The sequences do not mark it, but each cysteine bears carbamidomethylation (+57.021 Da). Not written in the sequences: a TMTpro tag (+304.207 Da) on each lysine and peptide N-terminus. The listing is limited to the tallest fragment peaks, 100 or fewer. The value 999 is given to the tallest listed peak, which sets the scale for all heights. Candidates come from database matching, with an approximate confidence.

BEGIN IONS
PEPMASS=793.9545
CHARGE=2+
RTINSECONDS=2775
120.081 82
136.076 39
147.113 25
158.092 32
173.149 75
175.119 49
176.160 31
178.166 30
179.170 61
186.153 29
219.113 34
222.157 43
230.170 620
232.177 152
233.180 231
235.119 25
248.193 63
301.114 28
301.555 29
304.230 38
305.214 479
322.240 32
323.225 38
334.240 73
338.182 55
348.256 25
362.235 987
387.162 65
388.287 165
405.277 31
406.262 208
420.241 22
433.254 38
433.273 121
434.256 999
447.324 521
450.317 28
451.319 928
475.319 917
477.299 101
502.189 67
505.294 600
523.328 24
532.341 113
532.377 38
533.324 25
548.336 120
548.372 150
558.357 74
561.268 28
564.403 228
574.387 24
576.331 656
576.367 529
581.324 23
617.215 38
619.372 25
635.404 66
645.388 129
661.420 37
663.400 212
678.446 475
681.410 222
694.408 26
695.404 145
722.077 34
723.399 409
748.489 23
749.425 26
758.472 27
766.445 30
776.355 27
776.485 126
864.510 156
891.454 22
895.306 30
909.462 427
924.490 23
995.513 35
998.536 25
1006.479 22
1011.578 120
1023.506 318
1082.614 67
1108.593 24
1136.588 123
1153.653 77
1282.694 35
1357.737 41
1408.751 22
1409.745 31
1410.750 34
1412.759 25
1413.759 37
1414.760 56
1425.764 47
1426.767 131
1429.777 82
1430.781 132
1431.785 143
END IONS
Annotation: 451.32: y1+ +K | 564.40: y2+ +L | 678.45: y3+ +N | 864.51: y5+ +AD | 1011.58: y6+ +F | 1082.61: y7+ +A | 1153.65: y8+ +A | 434.26: b1+ +E | 505.29: b2+ +A | 576.33: b3+ +A | 723.40: b4+ +F | 909.46: b6+ +AD | 1023.51: b7+ +N | 1136.59: b8+ +L | 661.42: y3-NH3+ | 891.45: b6-H2O+ | 1006.48: b7-NH3+ | 406.26: a1+ | 477.30: a2+ | 548.34: a3+ | 695.40: a4+ | 995.51: a7+ | 1108.59: a8+ | 219.11: internal AF | 301.11: internal ADN | 120.08: immonium F | 305.21: intact tag
Putative peptide: EAAFADNLK
How sure: 99%
Elemental formula: C59[13C]14H117N13[15N]4O21
Monoisotopic mass: 1585.8961 Da
Share of listed intensity explained: 47%
Backbone bonds with an ion: 7 of 8
Taxon: Rattus norvegicus
Precursor neutral mass: 1585.894 Da

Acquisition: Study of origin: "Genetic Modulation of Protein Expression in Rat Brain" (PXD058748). Sample source (organism): Rattus norvegicus. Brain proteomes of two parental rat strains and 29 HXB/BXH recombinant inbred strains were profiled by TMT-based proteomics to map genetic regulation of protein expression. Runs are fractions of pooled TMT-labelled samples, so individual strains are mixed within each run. Protein cleavage by trypsin. Instrument = Orbitrap Fusion; fragmentation = HCD.